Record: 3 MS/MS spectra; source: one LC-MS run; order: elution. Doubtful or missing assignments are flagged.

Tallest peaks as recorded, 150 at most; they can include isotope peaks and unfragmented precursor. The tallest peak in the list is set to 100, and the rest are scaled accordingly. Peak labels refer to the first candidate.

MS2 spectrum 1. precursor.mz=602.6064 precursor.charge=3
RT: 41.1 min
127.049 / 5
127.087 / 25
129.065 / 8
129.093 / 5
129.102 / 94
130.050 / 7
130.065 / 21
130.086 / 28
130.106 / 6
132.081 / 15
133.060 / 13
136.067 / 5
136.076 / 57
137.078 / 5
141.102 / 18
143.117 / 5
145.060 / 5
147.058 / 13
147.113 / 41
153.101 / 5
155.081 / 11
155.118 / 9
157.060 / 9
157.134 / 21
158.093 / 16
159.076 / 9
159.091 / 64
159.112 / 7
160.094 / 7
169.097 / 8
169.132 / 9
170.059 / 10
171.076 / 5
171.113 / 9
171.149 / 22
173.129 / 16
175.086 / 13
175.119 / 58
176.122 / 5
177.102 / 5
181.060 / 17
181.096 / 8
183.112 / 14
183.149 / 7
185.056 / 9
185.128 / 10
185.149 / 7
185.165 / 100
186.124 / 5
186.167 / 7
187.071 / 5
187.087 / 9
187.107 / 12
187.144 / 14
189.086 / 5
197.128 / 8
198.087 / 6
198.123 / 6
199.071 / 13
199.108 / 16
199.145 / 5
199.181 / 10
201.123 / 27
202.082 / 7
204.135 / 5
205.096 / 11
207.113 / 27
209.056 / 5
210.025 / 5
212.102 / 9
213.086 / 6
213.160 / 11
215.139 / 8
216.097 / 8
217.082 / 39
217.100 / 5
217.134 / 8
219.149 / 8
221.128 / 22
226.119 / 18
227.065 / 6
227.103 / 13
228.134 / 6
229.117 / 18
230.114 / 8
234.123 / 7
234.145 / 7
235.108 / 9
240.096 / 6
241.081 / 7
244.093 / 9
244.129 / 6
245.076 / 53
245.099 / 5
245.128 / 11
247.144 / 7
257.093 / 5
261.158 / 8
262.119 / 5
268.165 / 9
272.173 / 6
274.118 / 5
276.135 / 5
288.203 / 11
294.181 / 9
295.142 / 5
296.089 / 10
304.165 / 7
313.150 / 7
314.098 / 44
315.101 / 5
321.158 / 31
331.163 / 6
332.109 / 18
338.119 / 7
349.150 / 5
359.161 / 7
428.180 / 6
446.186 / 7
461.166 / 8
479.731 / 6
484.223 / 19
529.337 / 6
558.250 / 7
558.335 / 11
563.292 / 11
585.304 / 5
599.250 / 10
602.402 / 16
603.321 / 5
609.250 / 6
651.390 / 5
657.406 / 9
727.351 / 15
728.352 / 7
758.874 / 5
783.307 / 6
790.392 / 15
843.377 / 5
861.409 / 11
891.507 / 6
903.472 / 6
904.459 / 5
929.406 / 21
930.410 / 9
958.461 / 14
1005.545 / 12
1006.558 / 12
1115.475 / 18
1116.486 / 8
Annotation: 147.113 -> y1; 321.158 -> y2; 484.223 -> y3; 599.250 -> y4; 727.351 -> y5; 929.406 -> y7; 1115.475 -> y8; 558.250 -> y8^2; 213.160 -> b2; 129.102 -> y1-18; 130.086 -> y1-17; 185.165 -> a2; 313.150 -> int SDK-18; 314.098 -> int DES-18; 331.163 -> int SDK; 332.109 -> int DES; 446.186 -> int SDKD; 136.076 -> Imm-Y; 159.091 -> Imm-W; 137.078 -> Imm-Y+i; 160.094 -> Imm-W+i; 186.167 -> a2+i; 315.101 -> int DES-18+i; 728.352 -> y5+i; 930.410 -> y7+i; 1116.486 -> y8+i
Proposed sequence: VIDESFWSDKDYC(+71.04)K [high]
PTMs: propionamide on C13
Matched intensity: 34%

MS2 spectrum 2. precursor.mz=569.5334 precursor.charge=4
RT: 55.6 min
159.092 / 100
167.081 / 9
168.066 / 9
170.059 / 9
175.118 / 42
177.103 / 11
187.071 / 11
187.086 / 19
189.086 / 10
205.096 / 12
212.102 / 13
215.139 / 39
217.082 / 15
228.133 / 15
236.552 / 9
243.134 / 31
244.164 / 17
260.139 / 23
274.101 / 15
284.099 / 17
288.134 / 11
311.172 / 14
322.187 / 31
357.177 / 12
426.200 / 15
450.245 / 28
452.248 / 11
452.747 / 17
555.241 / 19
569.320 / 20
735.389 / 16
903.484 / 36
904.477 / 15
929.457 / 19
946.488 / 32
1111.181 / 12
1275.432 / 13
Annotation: 175.118 -> y1; 322.187 -> y2; 450.245 -> y3; 311.172 -> y4^2; 735.389 -> y5; 946.488 -> y7; 243.134 -> b2; 929.457 -> y7-17; 555.241 -> b6-18; 215.139 -> a2; 187.071 -> int EG; 189.086 -> int ES-28; 212.102 -> int NP; 217.082 -> int ES; 228.133 -> int GGL; 260.139 -> int TW-28; 274.101 -> int SEG; 288.134 -> int TW; 357.177 -> int EGGL; 159.092 -> Imm-W
Proposed sequence: IESEGGLIETWNPNNK(+43.01)QFR [low]

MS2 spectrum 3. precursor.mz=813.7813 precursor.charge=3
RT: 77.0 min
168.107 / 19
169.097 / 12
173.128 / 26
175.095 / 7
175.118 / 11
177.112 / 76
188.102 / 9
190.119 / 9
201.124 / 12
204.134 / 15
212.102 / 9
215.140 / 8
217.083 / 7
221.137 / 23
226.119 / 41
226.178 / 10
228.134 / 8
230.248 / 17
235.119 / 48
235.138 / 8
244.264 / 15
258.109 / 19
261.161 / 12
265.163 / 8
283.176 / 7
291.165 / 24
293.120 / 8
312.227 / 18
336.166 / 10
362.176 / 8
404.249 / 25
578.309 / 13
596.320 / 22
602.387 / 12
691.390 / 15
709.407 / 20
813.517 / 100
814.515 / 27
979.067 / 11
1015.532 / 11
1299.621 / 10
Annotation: 204.134 -> y2; 291.165 -> y3; 404.249 -> y4; 602.387 -> y6; 235.119 -> b2; 336.166 -> b3; 596.320 -> b5; 709.407 -> b6; 578.309 -> b5-18; 691.390 -> b6-18; 312.227 -> int LVV
Proposed sequence: PHTIFLPQQTDADFILVVLSGK [high]
PTMs: none
Matched intensity: 29%

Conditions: Enzyme used for proteolysis: trypsin. Fragmentation by HCD.